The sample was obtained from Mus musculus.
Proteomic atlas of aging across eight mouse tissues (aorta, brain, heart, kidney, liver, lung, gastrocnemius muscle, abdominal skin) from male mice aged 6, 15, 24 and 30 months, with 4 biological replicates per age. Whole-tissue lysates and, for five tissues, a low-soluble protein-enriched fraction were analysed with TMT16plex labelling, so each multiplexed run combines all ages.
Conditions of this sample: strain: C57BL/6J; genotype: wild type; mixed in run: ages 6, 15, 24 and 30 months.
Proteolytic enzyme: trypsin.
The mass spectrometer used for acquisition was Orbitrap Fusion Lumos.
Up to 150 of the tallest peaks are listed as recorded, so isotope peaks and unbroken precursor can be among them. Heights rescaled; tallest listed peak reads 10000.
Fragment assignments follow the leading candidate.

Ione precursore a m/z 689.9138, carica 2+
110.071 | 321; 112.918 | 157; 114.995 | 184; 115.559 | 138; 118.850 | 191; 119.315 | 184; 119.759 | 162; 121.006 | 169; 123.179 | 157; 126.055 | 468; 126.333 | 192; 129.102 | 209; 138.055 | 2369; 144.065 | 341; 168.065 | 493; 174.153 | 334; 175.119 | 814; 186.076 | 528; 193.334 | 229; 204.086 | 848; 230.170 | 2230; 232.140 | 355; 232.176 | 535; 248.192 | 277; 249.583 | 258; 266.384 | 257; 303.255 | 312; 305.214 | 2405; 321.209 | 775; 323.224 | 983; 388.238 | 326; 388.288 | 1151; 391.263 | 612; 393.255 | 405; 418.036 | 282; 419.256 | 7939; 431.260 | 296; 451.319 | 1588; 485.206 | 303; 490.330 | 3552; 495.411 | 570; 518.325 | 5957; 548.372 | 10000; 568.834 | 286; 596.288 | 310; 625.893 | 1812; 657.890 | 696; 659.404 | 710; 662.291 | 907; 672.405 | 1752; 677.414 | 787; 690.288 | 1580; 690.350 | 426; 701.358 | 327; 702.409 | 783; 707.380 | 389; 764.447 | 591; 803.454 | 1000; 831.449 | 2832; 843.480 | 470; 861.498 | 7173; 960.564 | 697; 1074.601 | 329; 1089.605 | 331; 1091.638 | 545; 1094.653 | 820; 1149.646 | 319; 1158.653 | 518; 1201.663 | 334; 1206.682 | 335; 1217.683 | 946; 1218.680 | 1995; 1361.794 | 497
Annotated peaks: 451.319 -> y1, 548.372 -> y2, 677.414 -> y3, 764.447 -> y4, 861.498 -> y5, 960.564 -> y6, 419.256 -> b1, 518.325 -> b2, 702.409 -> b4, 831.449 -> b5, 659.404 -> y3-H2O, 843.480 -> y5-H2O, 391.263 -> a1, 490.330 -> a2, 803.454 -> a5, 305.214 -> whole tag
Best match: (tmtpro)-NVPSEPK(tmtpro)
Confidence: high, 99%
Mods: a TMTpro tag on the N-terminus and a TMTpro tag on K7; Intensity explained: 59%; Backbone bonds with an ion: 6 of 6; Measured neutral mass: 1377.813 Da; Termini: one end was not made by the enzyme